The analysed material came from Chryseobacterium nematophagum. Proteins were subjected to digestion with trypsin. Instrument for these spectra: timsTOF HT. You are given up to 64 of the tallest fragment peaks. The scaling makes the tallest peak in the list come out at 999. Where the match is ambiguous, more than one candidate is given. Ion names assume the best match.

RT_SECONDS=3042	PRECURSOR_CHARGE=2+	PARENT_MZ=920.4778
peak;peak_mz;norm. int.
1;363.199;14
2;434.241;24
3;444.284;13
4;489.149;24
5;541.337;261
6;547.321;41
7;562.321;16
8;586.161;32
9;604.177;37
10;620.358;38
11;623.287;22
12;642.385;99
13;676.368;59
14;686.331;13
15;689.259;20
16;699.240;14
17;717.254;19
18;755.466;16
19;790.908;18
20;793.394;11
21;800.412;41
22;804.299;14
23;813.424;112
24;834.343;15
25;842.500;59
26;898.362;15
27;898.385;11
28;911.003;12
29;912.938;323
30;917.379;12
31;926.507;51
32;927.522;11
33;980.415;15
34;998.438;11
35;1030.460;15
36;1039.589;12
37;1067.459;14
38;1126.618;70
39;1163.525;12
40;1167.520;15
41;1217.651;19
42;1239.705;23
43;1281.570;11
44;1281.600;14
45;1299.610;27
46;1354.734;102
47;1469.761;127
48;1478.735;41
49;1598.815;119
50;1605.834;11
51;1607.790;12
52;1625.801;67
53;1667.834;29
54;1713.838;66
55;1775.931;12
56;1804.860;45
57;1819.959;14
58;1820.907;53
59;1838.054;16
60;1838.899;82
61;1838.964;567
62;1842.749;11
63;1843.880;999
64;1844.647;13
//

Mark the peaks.
444.284 = y4 | 541.337 = y5 | 642.385 = y6 | 755.466 = y7 | 842.500 = y8 | 1217.651 = y11 | 1478.735 = y13 | 1625.801 = y14 | 623.287 = b5 | 998.438 = b8 | 1299.610 = b11 | 1607.790 = y14-H2O | 834.343 = b7-NH3 | 1067.459 = b9-H2O | 1281.600 = b11-H2O

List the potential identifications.
TLFNM(+15.99)NNFSITPPLSK [almost certain, 99%]

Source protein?
OmpA family protein (D1632_04170, A0A3M7LHT4), residues 58 to 73; the same sequence is also encoded elsewhere (other genes: 1).

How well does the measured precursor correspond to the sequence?
Calculated m/z: 920.4691; error: +9.4 ppm.